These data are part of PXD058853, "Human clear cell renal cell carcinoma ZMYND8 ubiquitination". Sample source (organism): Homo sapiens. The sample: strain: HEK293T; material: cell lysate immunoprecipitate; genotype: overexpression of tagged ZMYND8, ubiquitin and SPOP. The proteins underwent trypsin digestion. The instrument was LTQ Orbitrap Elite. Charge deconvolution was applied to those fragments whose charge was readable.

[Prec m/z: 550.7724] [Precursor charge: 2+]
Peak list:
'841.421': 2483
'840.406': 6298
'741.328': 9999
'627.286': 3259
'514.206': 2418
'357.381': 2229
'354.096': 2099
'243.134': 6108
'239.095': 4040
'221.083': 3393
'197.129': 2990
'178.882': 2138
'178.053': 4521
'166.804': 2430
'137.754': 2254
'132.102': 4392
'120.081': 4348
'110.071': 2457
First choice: DFNHINVEL
ID confidence: very strong
Alternative assignments: -
Modifications: none | Elemental formula: C49H73N13O16 | Share of listed intensity explained: 58% | From protein: Large ribosomal subunit protein uL6 (RPL9, P32969) | Specificity: one end was not made by the enzyme | Residues the ladder does not order: D1-H4
What each peak is: 110.07 [imm. H], 120.08 [imm. F], 132.10 [y1], 243.13 [y2-H2O], 514.21 [b4], 627.29 [b5], 741.33 [b6], 840.41 [b7]